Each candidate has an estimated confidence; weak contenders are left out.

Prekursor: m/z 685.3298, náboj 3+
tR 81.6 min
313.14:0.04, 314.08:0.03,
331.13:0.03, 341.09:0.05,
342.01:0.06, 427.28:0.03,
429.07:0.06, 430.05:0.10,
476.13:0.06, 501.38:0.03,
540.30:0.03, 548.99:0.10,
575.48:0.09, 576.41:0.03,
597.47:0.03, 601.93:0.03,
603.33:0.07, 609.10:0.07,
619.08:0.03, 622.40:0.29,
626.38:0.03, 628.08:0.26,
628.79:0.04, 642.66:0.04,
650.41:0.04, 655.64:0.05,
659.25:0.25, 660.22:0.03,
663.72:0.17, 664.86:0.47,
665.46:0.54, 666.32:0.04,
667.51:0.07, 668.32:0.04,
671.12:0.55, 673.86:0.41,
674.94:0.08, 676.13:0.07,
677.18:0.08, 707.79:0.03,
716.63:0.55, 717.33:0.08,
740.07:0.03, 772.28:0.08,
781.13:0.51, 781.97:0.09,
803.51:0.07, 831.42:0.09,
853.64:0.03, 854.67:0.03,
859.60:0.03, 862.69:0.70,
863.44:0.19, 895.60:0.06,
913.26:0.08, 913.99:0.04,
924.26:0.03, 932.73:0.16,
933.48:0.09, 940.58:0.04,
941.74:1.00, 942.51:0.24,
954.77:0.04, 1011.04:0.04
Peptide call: [Carbamyl]-EGTYEGMFRHNINTITK (0.80)
Observed mass: 2052.968 Da
Peak assignments: 803.51 -> y7 | 940.58 -> y8 | 622.40 -> y10++ | 716.63 -> y12++ | 781.13 -> y13++ | 862.69 -> y14++ | 575.48 -> y14+++ | 913.26 -> y15++ | 941.74 -> y16++ | 628.08 -> y16+++ | 331.13 -> b3 | 626.38 -> b10++ | 740.07 -> b12++ | 932.73 -> y16-H2O++ | 313.14 -> b3-H2O | 548.99 -> y9++ or b9-H2O++

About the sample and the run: This sample is of Bacillus subtilis subsp. subtilis str. 168 origin. Sample conditions: strain: 168 trp+; material: cells; extract: Lys-C digest; method: LTQ Orbitrap Elite, CID. Fragmentation was done with CID. Fragment tolerance: 0.5 m/z.